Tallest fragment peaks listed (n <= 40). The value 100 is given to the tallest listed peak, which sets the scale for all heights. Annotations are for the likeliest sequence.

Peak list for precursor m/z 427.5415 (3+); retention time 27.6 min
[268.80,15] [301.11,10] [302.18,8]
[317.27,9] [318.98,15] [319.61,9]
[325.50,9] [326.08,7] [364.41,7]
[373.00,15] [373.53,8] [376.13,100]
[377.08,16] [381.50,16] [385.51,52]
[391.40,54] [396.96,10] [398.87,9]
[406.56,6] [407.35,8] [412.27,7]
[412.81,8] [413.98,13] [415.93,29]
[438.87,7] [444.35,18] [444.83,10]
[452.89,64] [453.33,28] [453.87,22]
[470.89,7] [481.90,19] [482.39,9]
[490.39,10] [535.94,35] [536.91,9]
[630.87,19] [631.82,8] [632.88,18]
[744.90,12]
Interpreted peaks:
* 376.13 = y1 +K(tmt)
* 535.94 = y2 +C(cam)
* 325.50 = y3++ +N
* 490.39 = y6++ +LGC(cam)
* 413.98 = b3 +YHL
* 470.89 = b4 +G
* 630.87 = b5 +C(cam)
* 744.90 = b6 +N
* 452.89 = b7++ +C(cam)
* 373.00 = b6++ or y7+++
* 377.08 = y1 isotope
* 536.91 = y2 isotope
* 631.82 = b5 isotope
Assignment: YHLGC(cam)NC(cam)K(tmt)
Est. probability: 95%
Modifications: carbamidomethylation on C5, carbamidomethylation on C7 and a TMT 6/10/11-plex tag on K8
Mass error: +1.7 ppm
Matched intensity: 43%
Backbone bonds with an ion: 6 of 7
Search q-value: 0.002
Order not fixed by the main ion series: Y1-H2

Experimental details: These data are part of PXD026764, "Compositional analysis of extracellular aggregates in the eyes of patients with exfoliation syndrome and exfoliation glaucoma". The sample was sourced from Homo sapiens. Sample conditions: material: lens capsule; fraction: 23% acetonitrile elution step. Digestion was done with trypsin. Fragment spectra were generated by CID and measured on Orbitrap Fusion. Fragment tolerance: 0.5 m/z.